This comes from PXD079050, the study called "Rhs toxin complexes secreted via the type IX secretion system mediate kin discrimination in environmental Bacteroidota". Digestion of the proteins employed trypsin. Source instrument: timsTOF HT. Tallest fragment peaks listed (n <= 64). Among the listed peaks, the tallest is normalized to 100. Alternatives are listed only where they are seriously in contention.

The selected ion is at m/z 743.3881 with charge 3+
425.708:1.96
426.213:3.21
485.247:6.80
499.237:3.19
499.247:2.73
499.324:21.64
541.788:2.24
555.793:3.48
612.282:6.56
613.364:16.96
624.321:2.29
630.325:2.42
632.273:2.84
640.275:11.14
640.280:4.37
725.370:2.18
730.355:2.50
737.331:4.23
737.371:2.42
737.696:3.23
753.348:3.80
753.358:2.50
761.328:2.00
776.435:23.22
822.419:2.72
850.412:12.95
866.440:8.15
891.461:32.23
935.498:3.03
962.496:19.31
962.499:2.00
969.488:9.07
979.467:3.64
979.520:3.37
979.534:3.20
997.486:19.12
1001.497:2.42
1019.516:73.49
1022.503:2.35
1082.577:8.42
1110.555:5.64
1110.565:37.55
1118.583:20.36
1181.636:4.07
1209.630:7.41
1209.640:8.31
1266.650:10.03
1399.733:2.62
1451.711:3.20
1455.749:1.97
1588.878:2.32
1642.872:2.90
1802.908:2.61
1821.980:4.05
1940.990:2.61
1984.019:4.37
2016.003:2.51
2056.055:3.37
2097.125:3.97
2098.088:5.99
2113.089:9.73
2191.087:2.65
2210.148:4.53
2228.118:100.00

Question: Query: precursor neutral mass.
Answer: Computed: 2227.142 Da. Method: (m/z − 1.00728) × 3.

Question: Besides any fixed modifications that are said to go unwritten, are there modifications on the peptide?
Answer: No.

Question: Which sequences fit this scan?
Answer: MLEEHPLFLVGADYNPAALK
ID confidence: firm, 99%

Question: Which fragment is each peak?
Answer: b7(2+) at 425.708; b8(2+) at 499.247; y5 at 499.324; b9(2+) at 555.793; a5 at 612.282; y6 at 613.364; b5 at 640.275; b6 at 737.331; precursor-H2O(3+) at 737.371; y7 at 776.435; a7 at 822.419; b7 at 850.412; y8 at 891.461; y9 at 962.496; a8 at 969.488; b8-H2O at 979.467; b8 at 997.486; y10-H2O at 1001.497; y10 at 1019.516; a9 at 1082.577; b9 at 1110.565; y11 at 1118.583; a10 at 1181.636; b10 at 1209.630; b11 at 1266.650; y15 at 1588.878; y18 at 1984.019; y19 at 2097.125

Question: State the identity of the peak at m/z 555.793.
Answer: m/z 555.793 is assigned as b9(2+), that is, the first 9 residues (MLEEHPLFL), charge 2+.

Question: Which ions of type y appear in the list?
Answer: y5, y6, y7, y8, y9, y10, y11, y15, y18 and y19.

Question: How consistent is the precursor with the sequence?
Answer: Since the calculated m/z is 743.3855, the error works out to +3.5 ppm.